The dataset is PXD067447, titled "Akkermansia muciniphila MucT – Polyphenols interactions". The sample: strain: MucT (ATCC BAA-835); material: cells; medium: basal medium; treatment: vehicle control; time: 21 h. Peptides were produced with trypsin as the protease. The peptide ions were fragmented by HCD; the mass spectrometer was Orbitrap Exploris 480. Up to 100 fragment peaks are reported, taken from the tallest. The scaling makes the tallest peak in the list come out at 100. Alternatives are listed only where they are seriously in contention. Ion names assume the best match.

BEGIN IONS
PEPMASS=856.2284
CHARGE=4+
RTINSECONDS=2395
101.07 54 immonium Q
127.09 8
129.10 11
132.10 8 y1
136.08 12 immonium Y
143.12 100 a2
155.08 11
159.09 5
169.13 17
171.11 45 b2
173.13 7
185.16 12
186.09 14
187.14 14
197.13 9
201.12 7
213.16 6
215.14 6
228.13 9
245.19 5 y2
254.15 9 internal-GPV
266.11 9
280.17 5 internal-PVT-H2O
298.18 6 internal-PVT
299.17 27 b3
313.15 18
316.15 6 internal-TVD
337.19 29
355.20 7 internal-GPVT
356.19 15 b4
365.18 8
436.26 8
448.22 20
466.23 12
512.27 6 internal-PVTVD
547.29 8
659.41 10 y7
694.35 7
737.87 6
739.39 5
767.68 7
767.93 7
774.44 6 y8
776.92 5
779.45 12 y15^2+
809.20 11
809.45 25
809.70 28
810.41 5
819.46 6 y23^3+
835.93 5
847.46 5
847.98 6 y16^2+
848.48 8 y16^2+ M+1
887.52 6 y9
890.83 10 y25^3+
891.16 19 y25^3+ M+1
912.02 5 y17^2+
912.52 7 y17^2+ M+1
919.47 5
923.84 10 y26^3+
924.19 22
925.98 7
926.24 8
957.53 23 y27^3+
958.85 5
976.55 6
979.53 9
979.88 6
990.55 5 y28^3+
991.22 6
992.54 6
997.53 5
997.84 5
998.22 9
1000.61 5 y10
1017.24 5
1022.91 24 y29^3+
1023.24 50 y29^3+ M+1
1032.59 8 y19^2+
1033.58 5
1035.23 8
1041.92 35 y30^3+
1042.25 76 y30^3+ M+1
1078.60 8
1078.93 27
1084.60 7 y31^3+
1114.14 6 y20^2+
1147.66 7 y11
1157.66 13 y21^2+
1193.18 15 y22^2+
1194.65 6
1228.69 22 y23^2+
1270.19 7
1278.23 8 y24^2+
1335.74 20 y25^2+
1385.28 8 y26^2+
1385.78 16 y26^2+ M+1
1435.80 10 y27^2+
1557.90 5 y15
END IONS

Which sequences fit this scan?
{"AVQGPVTVDVAASYLQKHPNAKFLLDKGAASLL": "almost certain, 99%"}

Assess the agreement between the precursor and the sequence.
The calculated m/z is 856.2265, so the error is +2.2 ppm.

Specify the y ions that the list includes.
y1, y2, y7, y8, y9, y10, y11, y15, y16, y17, y19, y20, y21, y22, y23, y24, y25, y26, y27, y28, y29, y30 and y31.